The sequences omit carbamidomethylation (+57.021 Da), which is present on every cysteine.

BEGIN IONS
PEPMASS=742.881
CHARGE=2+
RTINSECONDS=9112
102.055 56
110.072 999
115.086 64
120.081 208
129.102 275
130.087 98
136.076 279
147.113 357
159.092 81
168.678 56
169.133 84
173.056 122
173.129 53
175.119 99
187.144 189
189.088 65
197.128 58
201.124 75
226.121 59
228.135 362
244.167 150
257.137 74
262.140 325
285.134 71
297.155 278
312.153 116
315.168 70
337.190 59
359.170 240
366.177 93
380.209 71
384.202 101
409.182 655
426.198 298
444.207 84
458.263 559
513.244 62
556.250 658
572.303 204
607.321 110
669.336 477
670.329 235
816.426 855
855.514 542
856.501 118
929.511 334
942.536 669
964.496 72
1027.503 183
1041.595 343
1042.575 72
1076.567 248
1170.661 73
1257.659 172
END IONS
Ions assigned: 147.113 = y1 +K | 262.140 = y2 +D | 458.263 = y4 +PV | 572.303 = y5 +N | 816.426 = y7 +PF | 929.511 = y8 +L | 1076.567 = y9 +F | 607.321 = y10^2 +H | 173.056 = b1 +(carb)-E | 409.182 = b3 +VH | 556.250 = b4 +F | 669.336 = b5 +L | 1027.503 = b8 +PFN | 129.102 = y1-H2O | 130.087 = y1-NH3 | 169.133 = PV-CO internal | 197.128 = PV internal | 285.134 = HF internal | 312.153 = PVD internal | 359.170 = PFN internal | 384.202 = VHF internal | 426.198 = NPVD internal | 102.055 = imm E | 110.072 = imm H | 120.081 = imm F
Likeliest peptide: (carb)-EVHFLPFNPVDK 90%
Mods: carbamylation on the N-terminus
Molecular formula: C70H101N17O19
Calculated mass: 1483.7460 Da
Intensity explained: 62%
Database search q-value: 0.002
Precursor neutral mass: 1483.747 Da
Order taken from the database: P6-F7, P9-V10

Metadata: The digestion used trypsin. Instrument: Q Exactive.